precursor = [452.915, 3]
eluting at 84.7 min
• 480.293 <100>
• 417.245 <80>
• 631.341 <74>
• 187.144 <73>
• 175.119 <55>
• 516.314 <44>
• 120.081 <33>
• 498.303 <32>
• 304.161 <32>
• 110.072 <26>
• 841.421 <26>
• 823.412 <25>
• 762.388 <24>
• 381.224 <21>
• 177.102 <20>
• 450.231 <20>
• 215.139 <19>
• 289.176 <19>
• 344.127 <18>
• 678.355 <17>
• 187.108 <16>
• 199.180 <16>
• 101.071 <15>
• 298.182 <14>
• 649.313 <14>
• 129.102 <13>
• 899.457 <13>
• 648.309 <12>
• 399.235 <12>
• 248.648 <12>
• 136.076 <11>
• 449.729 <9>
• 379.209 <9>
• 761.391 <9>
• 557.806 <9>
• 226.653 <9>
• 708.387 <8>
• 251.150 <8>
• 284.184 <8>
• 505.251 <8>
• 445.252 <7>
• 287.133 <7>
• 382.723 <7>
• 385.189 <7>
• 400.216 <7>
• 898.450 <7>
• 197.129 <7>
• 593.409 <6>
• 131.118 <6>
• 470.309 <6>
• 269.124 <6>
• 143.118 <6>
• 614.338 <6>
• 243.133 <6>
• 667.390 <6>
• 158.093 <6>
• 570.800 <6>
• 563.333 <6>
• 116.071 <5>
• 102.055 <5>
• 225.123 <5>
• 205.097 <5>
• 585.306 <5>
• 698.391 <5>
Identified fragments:
| m/z | ion |
|---|---|
| 175.12 | y1 +R |
| 304.16 | y2 +E |
| 417.25 | y3 +L |
| 516.31 | y4 +V |
| 631.34 | y5 +D |
| 762.39 | y6 +M |
| 557.81 | y9++ +RVP |
| 243.13 | b2 +EL |
| 399.24 | b3 +R |
| 498.30 | b4 +V |
| 298.18 | b5++ +P |
| 841.42 | b7 +MD |
| 158.09 | y1-NH3 |
| 287.13 | y2-NH3 |
| 400.22 | y3-NH3 |
| 225.12 | b2-H2O |
| 381.22 | b3-H2O |
| 480.29 | b4-H2O |
| 289.18 | b5-H2O++ |
| 708.39 | b6-H2O |
| 823.41 | b7-H2O |
| 102.06 | a1 |
| 215.14 | a2 |
| 470.31 | a4 |
| 197.13 | VP internal |
| 344.13 | PMD internal |
Top candidate: ELRVPMDVLER (99%)
Calculated mass: 1355.7231 Da
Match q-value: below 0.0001
Species: Nematostella vectensis
Measured neutral mass: 1355.723 Da

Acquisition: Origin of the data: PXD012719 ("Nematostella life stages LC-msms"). The sample was prepared from Nematostella vectensis. Proteins were subjected to digestion with trypsin. The spectra come from Q Exactive, and fragmentation was by HCD.